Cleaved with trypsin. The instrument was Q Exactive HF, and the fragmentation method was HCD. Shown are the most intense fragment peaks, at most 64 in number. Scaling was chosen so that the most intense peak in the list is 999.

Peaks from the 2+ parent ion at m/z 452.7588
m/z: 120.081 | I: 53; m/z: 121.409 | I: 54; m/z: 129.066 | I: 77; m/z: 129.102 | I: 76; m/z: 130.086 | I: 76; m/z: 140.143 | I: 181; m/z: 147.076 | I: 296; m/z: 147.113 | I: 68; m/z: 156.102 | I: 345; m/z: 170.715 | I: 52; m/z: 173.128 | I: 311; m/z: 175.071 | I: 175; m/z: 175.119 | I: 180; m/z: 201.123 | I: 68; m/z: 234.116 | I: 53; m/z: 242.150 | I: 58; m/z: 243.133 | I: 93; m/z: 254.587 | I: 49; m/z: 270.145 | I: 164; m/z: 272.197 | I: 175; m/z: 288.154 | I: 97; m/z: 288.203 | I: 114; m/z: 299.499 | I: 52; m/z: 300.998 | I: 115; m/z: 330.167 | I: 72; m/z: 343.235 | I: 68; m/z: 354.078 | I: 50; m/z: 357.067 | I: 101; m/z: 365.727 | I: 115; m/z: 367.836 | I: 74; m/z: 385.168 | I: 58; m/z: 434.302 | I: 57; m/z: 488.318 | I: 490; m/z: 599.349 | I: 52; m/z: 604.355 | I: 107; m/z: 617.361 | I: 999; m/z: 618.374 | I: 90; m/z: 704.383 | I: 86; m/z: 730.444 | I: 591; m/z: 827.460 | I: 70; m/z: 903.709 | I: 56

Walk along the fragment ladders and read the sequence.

A precursor at m/z 452.7588 with charge 2+ means a neutral mass of 903.503 Da.

y ladder, read from the C-terminal end, beginning with water plus a proton (19.018):
y1 175.119: +156.101 = R
y2 288.203: +113.084 = L/I
y ion 488.318: +200.115 = possibly L/I + S, or T + V (order not shown)
y ion 617.361: +129.043 = E
y ion 730.444: +113.083 = L/I
Between the last y ion and the whole peptide (MH+): 174.07 = perhaps S + S

With a proton (1.007) as the starting point, the b ladder from the N-terminus reads:
b2 175.071: +174.064 = possibly A + C, or S + S (order not shown)
b3 288.154: +113.083 = L/I

Putting the steps together: [174.064 Da]LE[200.115 Da]LR. This is not a full sequence. I and L are not distinguished.

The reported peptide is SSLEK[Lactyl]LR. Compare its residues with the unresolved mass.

Gap 174.064 -> SS (174.064)
Gap 200.115 -> K[Lactyl] (200.116)
The whole peptide comes to 903.503 Da, against 903.503 measured.

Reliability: 0.90
What each peak is: 175.119 = y1; 288.203 = y2; 488.318 = y3; 617.361 = y4; 730.444 = y5; 365.727 = y5++; 175.071 = b2; 288.154 = b3; 599.349 = y4-H2O; 270.145 = b3-H2O; 147.076 = a2; 173.128 = int(SL-CO); 201.123 = int(SL); 243.133 = int(LE); 330.167 = int(EK[Lactyl])